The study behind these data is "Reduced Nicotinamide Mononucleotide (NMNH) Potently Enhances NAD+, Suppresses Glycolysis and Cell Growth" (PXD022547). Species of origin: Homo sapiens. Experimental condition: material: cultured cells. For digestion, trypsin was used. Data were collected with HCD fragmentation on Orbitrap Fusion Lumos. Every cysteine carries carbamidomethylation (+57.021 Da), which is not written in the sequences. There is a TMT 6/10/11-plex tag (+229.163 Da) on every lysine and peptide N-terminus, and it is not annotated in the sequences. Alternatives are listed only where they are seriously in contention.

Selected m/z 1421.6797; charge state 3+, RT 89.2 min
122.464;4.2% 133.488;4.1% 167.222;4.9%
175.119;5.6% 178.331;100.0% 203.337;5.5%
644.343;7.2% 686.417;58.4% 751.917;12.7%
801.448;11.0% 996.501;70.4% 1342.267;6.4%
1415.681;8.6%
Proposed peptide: GLEDEQKMLTESGDPEEEEEEEEELVDPLTTVR
Conf.: low
Runners-up: none close
Precursor neutral mass: 4262.017 Da
Fragment ions:
175.119  y1
686.417  y6
801.448  y7
644.343  b4
751.917  b9(2+)
996.501  b14(2+)
1415.681  precursor-H2O(3+)